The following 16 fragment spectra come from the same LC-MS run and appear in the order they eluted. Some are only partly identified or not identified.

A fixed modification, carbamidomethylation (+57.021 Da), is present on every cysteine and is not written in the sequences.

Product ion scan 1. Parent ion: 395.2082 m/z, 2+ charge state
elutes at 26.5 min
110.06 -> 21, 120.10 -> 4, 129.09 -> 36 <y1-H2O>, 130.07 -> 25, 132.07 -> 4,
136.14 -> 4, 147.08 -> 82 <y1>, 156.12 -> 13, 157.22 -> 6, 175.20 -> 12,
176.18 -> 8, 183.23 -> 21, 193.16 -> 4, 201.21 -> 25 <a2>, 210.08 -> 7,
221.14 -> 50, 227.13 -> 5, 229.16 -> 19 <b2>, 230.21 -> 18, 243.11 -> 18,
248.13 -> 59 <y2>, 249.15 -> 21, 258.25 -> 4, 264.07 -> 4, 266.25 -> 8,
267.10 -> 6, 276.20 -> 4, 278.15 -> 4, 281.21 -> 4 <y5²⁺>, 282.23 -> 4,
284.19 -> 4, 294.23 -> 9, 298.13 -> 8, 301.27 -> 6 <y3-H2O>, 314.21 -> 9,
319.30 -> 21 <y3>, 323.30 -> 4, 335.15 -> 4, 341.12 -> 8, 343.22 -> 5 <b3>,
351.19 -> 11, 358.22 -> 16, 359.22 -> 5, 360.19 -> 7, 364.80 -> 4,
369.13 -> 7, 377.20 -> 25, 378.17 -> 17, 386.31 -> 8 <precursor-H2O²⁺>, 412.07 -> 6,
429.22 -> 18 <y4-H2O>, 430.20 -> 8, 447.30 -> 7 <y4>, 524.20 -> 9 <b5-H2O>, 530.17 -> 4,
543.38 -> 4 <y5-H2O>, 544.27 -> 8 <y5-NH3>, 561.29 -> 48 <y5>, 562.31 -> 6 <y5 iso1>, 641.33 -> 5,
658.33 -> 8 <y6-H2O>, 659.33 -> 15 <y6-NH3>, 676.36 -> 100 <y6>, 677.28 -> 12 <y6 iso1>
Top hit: LDNQATK
ID confidence: 98%
Not ruled out: none close
Modified residues: none
Cleavages seen: 6 of 6
Measured neutral mass: 788.402 Da
Order taken from the database: none

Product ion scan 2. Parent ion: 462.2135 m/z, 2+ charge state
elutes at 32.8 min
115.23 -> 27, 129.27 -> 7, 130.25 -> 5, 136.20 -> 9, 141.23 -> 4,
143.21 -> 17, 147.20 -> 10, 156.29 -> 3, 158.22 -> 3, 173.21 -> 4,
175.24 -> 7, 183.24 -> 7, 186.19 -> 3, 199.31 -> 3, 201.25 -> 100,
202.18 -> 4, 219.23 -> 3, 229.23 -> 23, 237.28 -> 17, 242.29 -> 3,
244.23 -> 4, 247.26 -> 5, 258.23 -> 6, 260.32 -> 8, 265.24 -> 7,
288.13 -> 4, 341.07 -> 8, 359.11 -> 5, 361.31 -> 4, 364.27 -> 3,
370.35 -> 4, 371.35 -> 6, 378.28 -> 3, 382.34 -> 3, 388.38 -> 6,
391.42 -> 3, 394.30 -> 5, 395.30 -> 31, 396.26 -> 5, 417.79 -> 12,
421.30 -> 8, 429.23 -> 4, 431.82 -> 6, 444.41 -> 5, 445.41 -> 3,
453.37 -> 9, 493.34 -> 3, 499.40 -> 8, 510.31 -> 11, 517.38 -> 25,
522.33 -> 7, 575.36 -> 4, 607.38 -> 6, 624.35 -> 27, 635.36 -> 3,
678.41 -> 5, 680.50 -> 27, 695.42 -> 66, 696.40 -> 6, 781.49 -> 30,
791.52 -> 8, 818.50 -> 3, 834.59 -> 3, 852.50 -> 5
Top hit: unidentified
Measured neutral mass: 922.412 Da

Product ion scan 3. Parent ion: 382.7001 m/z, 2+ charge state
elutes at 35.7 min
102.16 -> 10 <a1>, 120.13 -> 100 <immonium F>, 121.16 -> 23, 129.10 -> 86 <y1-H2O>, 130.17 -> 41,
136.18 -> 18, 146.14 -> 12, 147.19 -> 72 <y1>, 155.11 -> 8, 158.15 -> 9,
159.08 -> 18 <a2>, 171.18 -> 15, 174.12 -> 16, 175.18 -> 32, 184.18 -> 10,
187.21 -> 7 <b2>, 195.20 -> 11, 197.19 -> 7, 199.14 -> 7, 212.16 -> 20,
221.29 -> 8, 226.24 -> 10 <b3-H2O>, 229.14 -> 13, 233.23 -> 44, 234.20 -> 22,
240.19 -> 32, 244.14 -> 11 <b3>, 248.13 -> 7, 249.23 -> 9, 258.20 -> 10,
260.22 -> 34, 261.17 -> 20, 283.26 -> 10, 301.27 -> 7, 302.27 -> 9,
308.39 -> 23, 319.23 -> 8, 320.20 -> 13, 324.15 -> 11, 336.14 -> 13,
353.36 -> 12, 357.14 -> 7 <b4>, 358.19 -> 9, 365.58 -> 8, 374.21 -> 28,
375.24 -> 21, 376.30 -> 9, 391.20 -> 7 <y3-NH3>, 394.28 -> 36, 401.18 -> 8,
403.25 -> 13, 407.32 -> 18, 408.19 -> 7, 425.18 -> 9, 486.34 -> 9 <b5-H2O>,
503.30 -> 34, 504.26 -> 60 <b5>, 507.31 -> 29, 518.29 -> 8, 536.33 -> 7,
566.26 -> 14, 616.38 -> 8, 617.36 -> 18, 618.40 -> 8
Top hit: EGGLFNK
ID confidence: 35%
Not ruled out: FDGANLK 25%
Measured neutral mass: 763.386 Da

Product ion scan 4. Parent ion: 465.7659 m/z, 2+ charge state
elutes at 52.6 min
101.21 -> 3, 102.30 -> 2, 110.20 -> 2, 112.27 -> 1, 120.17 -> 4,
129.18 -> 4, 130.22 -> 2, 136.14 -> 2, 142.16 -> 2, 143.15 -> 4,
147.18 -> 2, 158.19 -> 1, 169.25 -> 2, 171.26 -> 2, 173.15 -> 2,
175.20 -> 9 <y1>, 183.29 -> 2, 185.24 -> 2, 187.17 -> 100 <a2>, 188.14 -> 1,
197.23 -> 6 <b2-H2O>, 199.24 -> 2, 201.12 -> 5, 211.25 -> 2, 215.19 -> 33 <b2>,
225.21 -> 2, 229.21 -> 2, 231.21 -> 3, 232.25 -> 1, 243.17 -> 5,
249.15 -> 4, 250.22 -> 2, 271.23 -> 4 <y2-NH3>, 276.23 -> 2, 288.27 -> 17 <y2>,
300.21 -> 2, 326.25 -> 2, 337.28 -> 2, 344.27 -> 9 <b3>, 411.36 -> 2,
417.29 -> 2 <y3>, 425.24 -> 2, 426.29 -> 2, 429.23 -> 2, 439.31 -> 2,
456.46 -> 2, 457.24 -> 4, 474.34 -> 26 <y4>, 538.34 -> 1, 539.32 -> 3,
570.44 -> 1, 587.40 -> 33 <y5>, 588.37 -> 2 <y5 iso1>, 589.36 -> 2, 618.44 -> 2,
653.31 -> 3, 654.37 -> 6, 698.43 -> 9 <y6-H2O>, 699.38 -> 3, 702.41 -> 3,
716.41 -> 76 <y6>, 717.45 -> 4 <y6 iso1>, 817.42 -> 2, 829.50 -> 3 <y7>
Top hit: TLEIGELR
ID confidence: 99%
Not ruled out: none close
Modified residues: none
Cleavages seen: 7 of 7
Measured neutral mass: 929.517 Da
Order taken from the database: none

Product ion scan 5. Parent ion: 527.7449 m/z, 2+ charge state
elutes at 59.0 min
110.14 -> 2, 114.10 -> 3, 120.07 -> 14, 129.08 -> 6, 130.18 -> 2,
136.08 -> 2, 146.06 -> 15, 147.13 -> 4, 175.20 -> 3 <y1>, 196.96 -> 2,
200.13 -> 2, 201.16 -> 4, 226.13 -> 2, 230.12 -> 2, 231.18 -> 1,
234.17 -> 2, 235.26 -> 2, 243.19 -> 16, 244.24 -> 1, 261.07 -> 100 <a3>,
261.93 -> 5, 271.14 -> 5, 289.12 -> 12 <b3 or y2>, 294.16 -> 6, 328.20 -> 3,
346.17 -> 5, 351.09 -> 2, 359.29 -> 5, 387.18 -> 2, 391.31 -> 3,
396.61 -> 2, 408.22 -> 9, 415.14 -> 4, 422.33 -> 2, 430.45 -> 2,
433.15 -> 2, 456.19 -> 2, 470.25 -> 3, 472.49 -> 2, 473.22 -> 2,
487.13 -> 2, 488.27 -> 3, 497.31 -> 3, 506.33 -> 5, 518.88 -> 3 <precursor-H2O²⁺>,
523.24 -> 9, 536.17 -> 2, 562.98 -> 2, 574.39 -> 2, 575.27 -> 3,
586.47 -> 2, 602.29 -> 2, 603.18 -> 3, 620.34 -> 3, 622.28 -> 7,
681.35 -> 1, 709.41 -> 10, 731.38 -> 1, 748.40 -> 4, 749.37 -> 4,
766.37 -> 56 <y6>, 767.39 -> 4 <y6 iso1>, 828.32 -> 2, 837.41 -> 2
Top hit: CGAYRSANR
ID confidence: 25%
Not ruled out: none close
Measured neutral mass: 1053.475 Da

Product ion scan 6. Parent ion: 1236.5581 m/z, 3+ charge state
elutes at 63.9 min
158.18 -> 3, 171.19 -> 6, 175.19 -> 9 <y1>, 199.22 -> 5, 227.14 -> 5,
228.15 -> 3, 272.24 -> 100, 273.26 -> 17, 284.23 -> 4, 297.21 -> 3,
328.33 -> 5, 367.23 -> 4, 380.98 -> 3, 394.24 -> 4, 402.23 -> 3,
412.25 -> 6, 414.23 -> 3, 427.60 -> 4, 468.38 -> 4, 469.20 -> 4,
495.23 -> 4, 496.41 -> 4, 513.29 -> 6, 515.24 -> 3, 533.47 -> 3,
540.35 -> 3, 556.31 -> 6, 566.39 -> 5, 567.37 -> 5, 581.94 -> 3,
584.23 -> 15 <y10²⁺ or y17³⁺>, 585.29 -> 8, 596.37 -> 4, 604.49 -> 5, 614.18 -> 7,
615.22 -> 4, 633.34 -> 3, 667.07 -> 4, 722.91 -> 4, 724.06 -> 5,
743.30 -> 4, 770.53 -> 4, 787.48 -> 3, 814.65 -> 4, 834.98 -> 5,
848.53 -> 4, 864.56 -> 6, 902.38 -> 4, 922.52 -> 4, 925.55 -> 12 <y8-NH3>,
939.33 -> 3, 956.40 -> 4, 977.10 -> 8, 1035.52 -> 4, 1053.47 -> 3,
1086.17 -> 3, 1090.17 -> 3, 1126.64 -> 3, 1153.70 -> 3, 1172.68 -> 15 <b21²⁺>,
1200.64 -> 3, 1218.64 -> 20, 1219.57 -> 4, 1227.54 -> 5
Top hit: WREILNTDSM[Oxidation]HYHGSNTGNGGVVHSDEIESHGR
ID confidence: 75%
Not ruled out: none close
Measured neutral mass: 3706.652 Da

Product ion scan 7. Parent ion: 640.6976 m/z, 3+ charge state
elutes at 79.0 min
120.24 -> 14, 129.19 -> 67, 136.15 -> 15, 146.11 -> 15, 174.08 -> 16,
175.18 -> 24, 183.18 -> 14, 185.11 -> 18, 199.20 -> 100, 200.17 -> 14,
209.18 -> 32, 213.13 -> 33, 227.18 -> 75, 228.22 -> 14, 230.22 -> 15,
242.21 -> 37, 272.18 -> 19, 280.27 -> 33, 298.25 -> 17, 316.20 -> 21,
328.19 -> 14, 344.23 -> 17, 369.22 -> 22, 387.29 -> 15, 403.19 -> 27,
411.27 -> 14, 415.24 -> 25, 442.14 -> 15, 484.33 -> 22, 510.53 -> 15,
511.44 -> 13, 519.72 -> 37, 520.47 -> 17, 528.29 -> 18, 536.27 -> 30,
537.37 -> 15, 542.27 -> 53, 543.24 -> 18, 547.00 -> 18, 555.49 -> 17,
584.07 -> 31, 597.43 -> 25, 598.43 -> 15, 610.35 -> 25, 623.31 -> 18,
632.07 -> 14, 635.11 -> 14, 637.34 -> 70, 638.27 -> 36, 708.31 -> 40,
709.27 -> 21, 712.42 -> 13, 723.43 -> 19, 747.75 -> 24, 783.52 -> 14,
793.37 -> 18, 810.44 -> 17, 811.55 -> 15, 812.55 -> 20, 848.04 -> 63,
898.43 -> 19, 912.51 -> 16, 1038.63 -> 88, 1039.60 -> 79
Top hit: no reliable match
Measured neutral mass: 1919.071 Da

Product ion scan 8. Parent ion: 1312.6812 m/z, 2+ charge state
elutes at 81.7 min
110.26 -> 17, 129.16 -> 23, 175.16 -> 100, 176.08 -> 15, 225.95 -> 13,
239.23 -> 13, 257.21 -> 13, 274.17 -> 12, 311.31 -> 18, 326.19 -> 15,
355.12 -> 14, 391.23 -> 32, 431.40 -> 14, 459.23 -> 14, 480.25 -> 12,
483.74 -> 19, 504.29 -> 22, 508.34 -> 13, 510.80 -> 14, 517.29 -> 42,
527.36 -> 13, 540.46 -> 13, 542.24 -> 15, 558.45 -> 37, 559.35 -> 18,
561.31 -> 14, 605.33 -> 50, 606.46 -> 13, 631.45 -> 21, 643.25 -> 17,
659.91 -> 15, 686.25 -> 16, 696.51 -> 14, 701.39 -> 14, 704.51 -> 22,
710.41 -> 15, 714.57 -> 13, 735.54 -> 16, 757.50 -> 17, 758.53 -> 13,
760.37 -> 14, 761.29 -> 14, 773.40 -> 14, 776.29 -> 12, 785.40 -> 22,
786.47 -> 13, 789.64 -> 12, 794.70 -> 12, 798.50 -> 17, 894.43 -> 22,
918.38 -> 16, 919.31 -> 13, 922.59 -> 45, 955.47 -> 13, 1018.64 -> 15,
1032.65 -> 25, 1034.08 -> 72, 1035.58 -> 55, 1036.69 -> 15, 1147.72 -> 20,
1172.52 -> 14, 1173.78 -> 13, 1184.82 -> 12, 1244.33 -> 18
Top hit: unknown
Measured neutral mass: 2623.348 Da

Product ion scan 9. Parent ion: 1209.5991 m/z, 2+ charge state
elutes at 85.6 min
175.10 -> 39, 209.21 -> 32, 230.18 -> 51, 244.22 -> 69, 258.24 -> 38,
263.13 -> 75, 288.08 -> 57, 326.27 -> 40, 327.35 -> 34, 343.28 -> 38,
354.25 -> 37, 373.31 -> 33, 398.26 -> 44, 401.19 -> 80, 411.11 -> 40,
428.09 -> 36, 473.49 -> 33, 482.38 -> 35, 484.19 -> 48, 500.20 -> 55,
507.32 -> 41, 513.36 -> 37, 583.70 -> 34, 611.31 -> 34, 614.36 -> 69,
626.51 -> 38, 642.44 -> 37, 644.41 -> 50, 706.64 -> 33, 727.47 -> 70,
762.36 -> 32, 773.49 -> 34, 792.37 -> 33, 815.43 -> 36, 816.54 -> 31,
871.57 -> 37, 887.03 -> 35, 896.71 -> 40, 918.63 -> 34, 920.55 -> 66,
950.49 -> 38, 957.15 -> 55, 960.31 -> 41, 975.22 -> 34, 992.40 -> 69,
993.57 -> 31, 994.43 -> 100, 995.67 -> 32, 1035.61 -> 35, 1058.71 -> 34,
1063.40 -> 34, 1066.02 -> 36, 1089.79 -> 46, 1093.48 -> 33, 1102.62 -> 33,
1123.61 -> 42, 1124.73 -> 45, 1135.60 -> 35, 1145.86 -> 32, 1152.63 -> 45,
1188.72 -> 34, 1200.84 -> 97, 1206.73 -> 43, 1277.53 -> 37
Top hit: not identified
Measured neutral mass: 2417.184 Da

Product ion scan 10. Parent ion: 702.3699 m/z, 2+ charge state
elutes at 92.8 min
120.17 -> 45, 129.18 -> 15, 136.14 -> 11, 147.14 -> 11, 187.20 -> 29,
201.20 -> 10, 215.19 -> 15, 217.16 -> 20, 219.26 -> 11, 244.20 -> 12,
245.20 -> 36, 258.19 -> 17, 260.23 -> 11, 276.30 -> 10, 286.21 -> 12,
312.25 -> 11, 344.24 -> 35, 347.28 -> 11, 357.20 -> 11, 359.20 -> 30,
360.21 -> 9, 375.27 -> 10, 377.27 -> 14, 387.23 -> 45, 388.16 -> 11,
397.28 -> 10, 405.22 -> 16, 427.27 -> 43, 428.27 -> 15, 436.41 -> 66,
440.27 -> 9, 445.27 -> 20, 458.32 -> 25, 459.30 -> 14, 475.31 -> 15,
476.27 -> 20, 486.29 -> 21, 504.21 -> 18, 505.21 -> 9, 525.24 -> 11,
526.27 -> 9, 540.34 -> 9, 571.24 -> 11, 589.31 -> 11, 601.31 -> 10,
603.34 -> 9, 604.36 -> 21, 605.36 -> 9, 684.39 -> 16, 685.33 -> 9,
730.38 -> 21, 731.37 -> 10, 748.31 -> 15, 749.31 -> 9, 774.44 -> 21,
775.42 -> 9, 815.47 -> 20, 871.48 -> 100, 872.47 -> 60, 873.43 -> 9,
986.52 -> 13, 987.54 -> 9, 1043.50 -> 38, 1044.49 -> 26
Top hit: unassigned
Measured neutral mass: 1402.725 Da

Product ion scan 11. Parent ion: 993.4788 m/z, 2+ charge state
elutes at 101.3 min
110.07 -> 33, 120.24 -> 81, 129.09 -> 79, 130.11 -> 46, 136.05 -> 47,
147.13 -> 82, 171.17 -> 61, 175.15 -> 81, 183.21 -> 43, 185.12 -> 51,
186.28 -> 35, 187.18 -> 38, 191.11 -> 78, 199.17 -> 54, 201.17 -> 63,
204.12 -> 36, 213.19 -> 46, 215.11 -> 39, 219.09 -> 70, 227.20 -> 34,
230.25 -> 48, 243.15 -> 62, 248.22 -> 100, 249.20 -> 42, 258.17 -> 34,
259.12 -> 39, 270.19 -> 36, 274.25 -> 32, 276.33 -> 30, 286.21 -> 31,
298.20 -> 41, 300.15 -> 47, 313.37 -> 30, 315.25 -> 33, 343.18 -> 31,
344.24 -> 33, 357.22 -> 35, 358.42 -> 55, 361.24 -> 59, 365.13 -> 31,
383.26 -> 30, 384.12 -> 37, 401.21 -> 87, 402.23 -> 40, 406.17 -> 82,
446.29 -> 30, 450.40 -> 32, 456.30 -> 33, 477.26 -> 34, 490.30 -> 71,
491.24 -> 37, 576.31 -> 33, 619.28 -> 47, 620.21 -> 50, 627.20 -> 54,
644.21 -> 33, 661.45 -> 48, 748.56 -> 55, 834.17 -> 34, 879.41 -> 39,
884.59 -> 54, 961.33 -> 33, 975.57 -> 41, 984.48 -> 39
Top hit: unknown
Measured neutral mass: 1984.943 Da

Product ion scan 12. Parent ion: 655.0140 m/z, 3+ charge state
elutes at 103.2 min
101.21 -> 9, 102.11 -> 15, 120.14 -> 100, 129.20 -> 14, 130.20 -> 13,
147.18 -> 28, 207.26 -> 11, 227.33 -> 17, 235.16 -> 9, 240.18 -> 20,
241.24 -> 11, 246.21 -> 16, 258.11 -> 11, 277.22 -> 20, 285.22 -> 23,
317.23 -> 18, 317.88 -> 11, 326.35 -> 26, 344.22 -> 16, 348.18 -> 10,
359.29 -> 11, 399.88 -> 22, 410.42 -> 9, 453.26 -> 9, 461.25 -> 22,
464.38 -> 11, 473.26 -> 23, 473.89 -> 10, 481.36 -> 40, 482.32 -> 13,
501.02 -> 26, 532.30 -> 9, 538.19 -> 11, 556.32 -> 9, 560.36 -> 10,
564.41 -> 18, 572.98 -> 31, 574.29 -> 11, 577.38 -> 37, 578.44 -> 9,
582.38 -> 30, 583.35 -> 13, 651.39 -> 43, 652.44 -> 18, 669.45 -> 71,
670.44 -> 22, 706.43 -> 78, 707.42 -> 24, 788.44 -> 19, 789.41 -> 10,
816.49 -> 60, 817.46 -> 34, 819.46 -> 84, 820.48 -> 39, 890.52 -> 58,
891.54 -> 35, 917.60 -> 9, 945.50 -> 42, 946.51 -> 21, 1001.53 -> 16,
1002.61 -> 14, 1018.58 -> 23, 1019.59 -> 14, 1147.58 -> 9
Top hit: unassigned
Measured neutral mass: 1962.020 Da

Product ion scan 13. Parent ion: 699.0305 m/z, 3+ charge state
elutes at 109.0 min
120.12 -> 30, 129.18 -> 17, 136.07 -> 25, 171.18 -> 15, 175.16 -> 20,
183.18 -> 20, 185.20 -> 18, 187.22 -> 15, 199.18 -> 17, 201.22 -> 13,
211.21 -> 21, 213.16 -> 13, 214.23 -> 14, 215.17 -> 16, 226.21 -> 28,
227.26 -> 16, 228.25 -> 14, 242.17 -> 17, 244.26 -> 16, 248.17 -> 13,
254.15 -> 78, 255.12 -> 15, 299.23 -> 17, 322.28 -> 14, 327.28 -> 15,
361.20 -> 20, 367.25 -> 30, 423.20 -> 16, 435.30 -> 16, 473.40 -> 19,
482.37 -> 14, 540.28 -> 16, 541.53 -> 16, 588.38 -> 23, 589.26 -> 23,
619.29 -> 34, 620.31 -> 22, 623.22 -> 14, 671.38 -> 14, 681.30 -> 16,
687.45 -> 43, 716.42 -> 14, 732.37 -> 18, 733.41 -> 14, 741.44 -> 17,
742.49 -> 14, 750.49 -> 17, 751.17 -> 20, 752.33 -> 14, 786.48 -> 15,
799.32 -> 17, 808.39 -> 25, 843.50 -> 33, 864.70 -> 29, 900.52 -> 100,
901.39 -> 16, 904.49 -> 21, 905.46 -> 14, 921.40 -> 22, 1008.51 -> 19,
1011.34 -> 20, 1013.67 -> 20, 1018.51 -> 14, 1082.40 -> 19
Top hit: none found
Measured neutral mass: 2094.070 Da

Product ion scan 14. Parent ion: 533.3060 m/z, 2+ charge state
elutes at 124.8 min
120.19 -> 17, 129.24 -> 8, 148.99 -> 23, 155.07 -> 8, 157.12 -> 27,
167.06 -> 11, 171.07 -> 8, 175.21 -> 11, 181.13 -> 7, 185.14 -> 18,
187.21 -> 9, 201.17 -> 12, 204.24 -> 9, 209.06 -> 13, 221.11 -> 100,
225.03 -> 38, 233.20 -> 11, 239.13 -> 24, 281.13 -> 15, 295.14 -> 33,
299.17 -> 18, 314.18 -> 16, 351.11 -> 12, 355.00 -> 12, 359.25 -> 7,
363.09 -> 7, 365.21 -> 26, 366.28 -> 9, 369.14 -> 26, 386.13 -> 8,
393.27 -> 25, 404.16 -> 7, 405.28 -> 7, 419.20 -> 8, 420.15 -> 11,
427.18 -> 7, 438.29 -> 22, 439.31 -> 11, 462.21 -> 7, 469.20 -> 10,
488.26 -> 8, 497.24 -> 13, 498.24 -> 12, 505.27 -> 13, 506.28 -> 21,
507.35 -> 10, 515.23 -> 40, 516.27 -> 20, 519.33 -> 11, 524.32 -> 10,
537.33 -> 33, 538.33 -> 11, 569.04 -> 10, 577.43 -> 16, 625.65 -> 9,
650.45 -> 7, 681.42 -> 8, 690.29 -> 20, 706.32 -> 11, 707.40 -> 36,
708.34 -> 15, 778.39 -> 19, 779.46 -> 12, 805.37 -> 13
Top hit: unidentified
Measured neutral mass: 1064.597 Da

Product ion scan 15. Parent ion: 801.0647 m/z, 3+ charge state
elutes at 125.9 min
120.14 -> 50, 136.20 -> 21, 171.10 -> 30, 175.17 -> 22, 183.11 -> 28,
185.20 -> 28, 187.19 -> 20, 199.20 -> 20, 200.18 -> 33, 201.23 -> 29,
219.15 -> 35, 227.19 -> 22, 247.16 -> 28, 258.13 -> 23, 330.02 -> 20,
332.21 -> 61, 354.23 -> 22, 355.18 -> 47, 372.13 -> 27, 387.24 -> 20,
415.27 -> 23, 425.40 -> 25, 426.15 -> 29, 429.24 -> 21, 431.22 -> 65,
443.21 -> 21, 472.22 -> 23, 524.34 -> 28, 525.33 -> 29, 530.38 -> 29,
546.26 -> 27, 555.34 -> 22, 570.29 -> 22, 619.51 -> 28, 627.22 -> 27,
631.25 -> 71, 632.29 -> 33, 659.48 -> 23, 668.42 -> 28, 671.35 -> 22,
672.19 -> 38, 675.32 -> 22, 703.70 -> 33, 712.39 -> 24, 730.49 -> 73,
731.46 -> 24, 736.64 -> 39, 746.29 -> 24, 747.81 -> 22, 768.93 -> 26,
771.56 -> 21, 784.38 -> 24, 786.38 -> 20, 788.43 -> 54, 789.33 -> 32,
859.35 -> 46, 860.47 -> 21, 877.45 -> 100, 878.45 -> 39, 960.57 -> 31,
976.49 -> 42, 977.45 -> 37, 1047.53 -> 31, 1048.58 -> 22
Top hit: unidentified
Measured neutral mass: 2400.172 Da

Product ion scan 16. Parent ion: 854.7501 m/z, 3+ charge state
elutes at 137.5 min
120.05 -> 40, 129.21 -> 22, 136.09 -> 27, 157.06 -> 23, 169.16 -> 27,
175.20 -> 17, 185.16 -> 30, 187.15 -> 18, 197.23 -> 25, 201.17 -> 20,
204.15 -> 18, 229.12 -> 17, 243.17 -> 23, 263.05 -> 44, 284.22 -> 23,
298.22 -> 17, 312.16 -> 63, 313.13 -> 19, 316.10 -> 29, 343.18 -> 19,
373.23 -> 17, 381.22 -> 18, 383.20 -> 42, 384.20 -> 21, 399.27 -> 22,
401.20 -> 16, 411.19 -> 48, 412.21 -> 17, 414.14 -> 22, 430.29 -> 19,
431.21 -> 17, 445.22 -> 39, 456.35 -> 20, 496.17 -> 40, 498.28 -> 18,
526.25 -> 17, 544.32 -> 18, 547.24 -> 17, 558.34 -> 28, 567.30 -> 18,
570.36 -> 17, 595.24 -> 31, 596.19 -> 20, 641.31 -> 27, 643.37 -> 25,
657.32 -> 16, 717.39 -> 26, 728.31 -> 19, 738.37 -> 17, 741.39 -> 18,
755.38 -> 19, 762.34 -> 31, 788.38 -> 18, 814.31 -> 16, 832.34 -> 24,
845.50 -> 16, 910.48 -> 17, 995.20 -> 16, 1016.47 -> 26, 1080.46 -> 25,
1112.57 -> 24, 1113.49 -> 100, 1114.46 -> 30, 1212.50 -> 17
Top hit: not identified
Measured neutral mass: 2561.228 Da

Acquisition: Recorded for this sample: organism: Salmonella enterica serovar Typhimurium; material: cells; medium: M9CA medium with glucose. Enzyme used for proteolysis: trypsin. MS instrument: Orbitrap Fusion Lumos. Fragment m/z values are accurate only to about 0.5.